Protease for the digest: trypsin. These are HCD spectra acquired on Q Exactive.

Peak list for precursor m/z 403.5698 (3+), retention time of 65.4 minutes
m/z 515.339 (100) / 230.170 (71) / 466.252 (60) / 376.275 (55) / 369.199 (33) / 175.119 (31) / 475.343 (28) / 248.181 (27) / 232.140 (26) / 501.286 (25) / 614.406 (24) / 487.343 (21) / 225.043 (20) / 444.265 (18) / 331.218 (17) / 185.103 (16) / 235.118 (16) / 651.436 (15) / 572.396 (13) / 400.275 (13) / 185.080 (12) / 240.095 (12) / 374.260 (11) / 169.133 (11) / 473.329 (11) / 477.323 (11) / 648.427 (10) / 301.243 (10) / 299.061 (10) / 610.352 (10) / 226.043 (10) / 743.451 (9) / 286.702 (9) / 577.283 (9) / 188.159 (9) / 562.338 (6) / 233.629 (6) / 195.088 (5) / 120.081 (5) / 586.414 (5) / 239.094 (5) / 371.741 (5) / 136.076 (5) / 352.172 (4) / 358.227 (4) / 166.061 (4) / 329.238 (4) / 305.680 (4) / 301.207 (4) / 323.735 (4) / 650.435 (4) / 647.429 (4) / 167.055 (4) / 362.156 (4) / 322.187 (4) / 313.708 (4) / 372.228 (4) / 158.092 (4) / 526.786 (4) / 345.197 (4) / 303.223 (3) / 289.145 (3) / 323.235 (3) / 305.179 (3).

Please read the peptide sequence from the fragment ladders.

The precursor has m/z 403.5698 and charge 3+, which gives a neutral mass of 1207.688 Da.

y series, read from the C-terminus, starting from water plus a proton (19.018):
y1 175.119: +156.101 = R
y2 232.140: +57.021 = G
y3 369.199: +137.059 = H
y4 466.252: +97.053 = P
Subtract the last y ion from the whole peptide (MH+): 742.44 = residues left unassigned

b series | from N-terminus | start H+ (1.007):
b1 331.218: +330.211 = T with the terminal +229.16
b3 515.339: +184.121 = perhaps A + L/I (order unknown)
b4 614.406: +99.067 = V
b5 743.451: +129.045 = E

Putting the steps together: (+229.16)-T[184.121]VEPHGR. This is not a full sequence.

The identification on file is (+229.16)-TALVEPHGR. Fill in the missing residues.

184.121 Da is AL, whose residues add up to 184.121.
Whole peptide: calculated 1207.688 Da, measured 1207.688.

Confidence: very high
Peak assignments: 158.092 (y1-NH3+); 175.119 (y1+); 185.103 (y3++); 195.088 (int HG); 230.170 (tag ion); 232.140 (y2+); 233.629 (y4++); 235.118 (int PH); 289.145 (y5-H2O++); 303.223 (a1+); 331.218 (b1+); 352.172 (y3-NH3+); 369.199 (y3+); 374.260 (a2+); 466.252 (y4+); 487.343 (a3+); 515.339 (b3+); 577.283 (y5-H2O+); 586.414 (a4+); 614.406 (b4+); 743.451 (b5+)